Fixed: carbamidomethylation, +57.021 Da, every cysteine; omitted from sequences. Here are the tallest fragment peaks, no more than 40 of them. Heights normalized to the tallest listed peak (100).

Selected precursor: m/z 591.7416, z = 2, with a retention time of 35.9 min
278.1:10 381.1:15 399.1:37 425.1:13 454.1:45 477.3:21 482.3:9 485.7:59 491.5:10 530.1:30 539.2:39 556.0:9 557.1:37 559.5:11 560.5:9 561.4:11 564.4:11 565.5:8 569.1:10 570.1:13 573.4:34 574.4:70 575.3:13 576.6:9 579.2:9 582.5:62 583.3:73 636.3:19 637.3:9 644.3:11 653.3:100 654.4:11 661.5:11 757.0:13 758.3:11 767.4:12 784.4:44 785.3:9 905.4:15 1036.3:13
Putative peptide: [Gln->pyro-Glu]-QTWMNNM[Oxidation]MK
Estimated confidence: strong, 95%
Close rivals: [Gln->pyro-Glu]-QTWMNNMM[Oxidation]K - very weak, 5%
Same sequence; the site is what is uncertain.
Modifications: cyclisation to pyroglutamate on the N-terminus and oxidation on M7; Formula: C49H75N13O15S3; Theoretical neutral mass: 1181.4668 Da; Precursor error: +1.6 ppm; Bonds covered: 7 of 8; Source protein: DNA topoisomerase 2-beta (TOP2B, Q02880); Location: 213-221; Protein's organism: Homo sapiens; Stretches of unproven order: Q1-T2
Fragment matches under the best match:
278.1 10 y2
381.1 15 b3-H2O
399.1 37 b3
425.1 13 y3
454.1 45 ?
477.3 21 ?
482.3 9 ?
485.7 59 y7(2+)
491.5 10 ?
530.1 30 b4
539.2 39 y4
556.0 9 ?
557.1 37 ?
559.5 11 ?
560.5 9 ?
561.4 11 ?
564.4 11 ?
565.5 8 ?
569.1 10 ?
570.1 13 ?
573.4 34 ?
574.4 70 ?
575.3 13 ?
576.6 9 ?
579.2 9 ?
582.5 62 prec-H2O(2+)
583.3 73 ?
636.3 19 ?
637.3 9 ?
644.3 11 b5
653.3 100 y5
654.4 11 y5+i
661.5 11 ?
757.0 13 ?
758.3 11 b6
767.4 12 ?
784.4 44 y6
785.3 9 y6+i
905.4 15 b7
1036.3 13 b8

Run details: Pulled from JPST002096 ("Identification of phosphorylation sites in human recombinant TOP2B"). The sample material stems from Homo sapiens. Sample details: strain: HEK293 (protein source); material: recombinant deubiquitinated TOP2B protein, gel band; method: nano C18 LC-MS/MS, LTQ-Orbitrap Velos Pro, CID top-10. The protease used was trypsin. Fragmentation was done with CID. Fragment masses are of low resolution, good to about 0.5 m/z.